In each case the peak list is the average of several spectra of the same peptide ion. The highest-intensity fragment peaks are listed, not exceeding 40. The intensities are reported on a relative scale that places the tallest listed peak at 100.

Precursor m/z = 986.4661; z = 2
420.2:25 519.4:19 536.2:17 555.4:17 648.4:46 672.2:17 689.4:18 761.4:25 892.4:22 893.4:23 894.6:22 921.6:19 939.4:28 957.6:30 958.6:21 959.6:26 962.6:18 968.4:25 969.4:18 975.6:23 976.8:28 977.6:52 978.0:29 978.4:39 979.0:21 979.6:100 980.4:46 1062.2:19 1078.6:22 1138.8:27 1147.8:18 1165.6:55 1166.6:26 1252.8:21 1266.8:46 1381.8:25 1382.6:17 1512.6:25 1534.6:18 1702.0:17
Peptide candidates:
1. LGTSTMDTSVSMIEVDTGK - 99%
Modifications: none | Monoisotopic mass: 1970.9177 Da | Backbone bonds with an ion: 11 of 18
Identified fragments:
y4+	420.2
y5+	519.4
y6+	648.4
y7+	761.4
y8+	892.4
y9-NH3+	962.6
b10-H2O+	975.6
prec-H2O++	977.6
y9+	979.6
y9+ isotope	980.4
y10+	1078.6
y11+	1165.6
y11+ isotope	1166.6
y12+	1266.8
y13+	1381.8
y14+	1512.6

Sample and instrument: The sample was prepared from Danio rerio. Fragmentation = CID. MS2 resolution: low (0.5 m/z tolerance).